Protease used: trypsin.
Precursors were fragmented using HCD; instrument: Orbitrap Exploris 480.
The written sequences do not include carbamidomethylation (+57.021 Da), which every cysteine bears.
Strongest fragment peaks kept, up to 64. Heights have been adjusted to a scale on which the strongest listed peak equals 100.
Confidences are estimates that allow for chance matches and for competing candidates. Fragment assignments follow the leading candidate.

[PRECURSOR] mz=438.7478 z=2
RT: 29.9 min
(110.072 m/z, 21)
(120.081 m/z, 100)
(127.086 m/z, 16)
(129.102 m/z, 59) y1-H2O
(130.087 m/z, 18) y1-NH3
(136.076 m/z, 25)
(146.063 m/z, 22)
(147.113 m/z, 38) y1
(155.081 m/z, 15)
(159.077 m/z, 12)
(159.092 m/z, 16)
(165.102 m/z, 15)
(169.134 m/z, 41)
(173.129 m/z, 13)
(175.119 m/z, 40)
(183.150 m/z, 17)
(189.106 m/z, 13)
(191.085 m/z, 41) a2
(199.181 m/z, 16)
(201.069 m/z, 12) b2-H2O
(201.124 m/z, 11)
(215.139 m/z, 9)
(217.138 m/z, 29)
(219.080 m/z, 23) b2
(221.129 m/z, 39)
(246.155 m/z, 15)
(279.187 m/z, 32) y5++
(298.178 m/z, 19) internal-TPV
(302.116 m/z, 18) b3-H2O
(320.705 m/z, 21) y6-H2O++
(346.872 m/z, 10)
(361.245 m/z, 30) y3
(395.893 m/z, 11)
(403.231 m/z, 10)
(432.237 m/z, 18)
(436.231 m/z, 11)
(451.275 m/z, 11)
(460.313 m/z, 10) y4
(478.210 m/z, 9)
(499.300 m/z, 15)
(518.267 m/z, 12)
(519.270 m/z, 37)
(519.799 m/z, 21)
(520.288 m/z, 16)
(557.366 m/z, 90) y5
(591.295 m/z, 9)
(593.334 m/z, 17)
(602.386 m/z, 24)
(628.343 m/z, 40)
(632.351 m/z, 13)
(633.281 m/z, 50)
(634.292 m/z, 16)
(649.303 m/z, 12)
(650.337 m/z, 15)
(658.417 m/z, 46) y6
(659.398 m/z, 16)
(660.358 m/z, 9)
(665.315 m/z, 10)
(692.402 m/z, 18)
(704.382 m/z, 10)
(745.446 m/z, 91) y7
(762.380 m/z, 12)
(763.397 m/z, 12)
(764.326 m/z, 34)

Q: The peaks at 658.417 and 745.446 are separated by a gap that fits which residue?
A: With a residue mass of 87.032, serine (S) matches the gap of 87.029.

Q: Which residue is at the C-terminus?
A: K, lysine.

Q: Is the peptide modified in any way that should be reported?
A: No modification to report.

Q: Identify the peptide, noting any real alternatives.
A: MSTPVTLK
Conf.: 99%
Not ruled out: none in contention

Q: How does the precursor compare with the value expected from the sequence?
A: The computed m/z is 438.7466; the error is therefore +2.7 ppm.

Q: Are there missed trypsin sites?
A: Zero missed sites.

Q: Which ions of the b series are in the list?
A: b2.

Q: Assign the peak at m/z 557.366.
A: m/z 557.366 represents y5, namely the last 5 residues (PVTLK), charge 1+.